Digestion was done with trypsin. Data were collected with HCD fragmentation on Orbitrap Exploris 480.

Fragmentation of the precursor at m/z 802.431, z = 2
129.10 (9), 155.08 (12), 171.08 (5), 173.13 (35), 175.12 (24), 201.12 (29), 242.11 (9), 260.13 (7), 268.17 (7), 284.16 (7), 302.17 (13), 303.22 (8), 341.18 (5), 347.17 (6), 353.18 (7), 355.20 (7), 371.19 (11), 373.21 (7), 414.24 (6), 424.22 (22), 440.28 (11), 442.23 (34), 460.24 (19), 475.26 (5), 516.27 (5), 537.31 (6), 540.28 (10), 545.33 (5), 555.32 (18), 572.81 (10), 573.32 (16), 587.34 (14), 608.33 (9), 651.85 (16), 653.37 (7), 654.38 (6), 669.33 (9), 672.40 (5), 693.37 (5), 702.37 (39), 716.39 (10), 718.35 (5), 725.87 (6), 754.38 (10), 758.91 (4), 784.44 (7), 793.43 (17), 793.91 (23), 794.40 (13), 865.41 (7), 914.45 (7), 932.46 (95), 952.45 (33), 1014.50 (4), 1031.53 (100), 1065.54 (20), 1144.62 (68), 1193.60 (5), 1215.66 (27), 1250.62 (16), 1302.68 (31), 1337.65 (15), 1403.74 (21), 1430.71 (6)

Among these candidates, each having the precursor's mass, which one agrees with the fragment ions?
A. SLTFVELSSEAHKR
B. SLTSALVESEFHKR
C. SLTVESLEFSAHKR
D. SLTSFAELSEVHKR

B, sequence SLTSALVESEFHKR. Count of matched b and y ions: 10 for A, 22 for B, 10 for C and 12 for D.

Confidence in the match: very high
Explained peaks: 1031.53 = y8; 932.46 = y7; 1144.62 = y9; 702.37 = y12²⁺; 173.13 = a2; 442.23 = b5-H2O; 1302.68 = y11; 201.12 = b2; 1215.66 = y10; 175.12 = y1; 793.91 = prec-NH3²⁺; 1403.74 = y12; 460.24 = b5; 555.32 = b6-H2O; 793.43 = prec-H2O²⁺; 573.32 = b6; 651.85 = y11²⁺; 587.34 = y4; 302.17 = b3; 371.19 = b4-H2O; 440.28 = y3; 572.81 = y9²⁺; 716.39 = y5; 242.11 = internal-TSA-H2O; 608.33 = y10²⁺; 303.22 = y2; 284.16 = b3-H2O; 373.21 = internal-LTSA; 260.13 = internal-TSA; 914.45 = y7-H2O; 654.38 = b7-H2O; 516.27 = y8²⁺; 672.40 = b7; 545.33 = a6; 693.37 = y12-H2O²⁺; 758.91 = y13²⁺; 1014.50 = y8-NH3